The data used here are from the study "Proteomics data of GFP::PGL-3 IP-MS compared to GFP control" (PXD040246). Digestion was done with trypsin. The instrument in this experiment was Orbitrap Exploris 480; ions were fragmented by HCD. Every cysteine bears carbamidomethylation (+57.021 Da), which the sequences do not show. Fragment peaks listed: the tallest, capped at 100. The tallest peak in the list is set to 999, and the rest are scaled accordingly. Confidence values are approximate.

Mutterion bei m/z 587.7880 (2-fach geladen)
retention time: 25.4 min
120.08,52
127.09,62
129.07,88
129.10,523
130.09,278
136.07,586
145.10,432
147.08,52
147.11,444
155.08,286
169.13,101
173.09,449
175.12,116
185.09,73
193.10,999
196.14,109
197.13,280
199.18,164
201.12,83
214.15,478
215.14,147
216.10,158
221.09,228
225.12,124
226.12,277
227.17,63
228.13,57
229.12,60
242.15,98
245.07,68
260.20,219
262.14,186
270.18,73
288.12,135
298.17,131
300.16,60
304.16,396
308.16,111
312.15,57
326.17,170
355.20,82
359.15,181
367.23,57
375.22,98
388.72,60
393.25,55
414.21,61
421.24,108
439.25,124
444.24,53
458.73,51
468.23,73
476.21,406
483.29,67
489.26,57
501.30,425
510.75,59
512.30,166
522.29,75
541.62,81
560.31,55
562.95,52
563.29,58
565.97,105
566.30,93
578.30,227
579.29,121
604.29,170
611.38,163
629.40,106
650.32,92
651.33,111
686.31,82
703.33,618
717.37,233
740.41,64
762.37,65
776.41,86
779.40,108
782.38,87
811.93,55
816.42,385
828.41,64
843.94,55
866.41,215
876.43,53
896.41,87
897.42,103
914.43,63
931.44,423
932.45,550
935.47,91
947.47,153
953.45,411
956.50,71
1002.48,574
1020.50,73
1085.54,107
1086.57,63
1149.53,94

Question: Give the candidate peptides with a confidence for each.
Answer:
  ATADLNLGDER | near certain, 99%

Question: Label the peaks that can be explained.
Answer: 145.10 (a2+) | 155.08 (b2-H2O+) | 173.09 (b2+) | 175.12 (y1+) | 226.12 (b3-H2O+) | 288.12 (int(TAD)) | 300.16 (int(ADL)) | 304.16 (y2+) | 359.15 (b4+) | 476.21 (y4+) | 686.31 (y6-NH3+) | 703.33 (y6+) | 816.42 (y7+) | 931.44 (y8+) | 1002.48 (y9+)

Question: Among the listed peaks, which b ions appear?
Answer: b2 and b4.

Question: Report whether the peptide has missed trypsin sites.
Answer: The peptide contains none.

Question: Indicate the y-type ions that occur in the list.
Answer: y1, y2, y4, y6, y7, y8 and y9.

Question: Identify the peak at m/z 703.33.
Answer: Assignment for m/z 703.33: y6+, i.e. the last 6 residues (NLGDER), charge 1+.